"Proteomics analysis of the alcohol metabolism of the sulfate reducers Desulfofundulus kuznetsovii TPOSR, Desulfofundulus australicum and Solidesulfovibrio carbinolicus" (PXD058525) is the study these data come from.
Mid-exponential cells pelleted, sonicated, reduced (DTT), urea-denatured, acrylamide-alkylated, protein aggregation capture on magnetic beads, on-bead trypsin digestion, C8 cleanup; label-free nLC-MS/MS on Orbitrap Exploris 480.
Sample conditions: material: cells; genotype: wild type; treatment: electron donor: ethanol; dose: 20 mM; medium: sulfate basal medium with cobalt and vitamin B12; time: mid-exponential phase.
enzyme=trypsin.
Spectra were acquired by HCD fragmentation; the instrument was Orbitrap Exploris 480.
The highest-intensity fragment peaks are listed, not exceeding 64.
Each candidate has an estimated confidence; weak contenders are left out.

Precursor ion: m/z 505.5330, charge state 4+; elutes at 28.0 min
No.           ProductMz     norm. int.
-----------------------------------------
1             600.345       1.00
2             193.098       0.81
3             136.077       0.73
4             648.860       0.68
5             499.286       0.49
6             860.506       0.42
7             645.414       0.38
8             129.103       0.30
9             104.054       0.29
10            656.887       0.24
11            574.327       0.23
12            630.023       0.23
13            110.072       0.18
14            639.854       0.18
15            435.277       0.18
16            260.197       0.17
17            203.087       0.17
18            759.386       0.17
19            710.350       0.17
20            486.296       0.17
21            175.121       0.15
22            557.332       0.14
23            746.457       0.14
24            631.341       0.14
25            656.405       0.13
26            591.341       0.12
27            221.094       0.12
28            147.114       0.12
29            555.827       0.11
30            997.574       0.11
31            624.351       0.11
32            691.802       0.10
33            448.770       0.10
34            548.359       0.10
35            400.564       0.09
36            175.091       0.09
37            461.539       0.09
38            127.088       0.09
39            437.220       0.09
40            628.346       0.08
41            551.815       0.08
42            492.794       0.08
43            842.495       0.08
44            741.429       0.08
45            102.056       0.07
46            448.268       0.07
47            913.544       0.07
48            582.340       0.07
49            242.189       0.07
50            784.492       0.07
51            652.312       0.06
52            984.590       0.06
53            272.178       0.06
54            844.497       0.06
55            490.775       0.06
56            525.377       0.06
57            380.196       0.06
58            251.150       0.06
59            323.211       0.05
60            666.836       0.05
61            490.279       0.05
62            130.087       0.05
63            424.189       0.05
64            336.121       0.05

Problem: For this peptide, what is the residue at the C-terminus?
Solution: Lysine [K].

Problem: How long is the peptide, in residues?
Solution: 17 residues in total.

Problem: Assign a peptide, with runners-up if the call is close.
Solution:
1) MTRLEQIYAEKVAPELK 0.99

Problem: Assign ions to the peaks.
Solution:
147.114: y1
260.197: y2
486.296: y4
557.332: y5
656.405: y6
784.492: y7
913.544: y8
984.590: y9
492.794: y9^2+
574.327: y10^2+
630.023: y16^3+
759.386: b6
380.196: b6^2+
129.103: y1-H2O
130.087: y1-NH3
242.189: y2-H2O
448.268: y8-H2O^2+
448.770: y8-NH3^2+
102.056: imm(E)
104.054: imm(M)
136.077: imm(Y)
Probably co-isolated: GYDALHNTPLFIR/3 at m/z 506.27, with y1 175.121, b2 221.094, b3 336.121, y3 435.277, y4 548.359, y5 645.414, y6 746.457, y7 860.506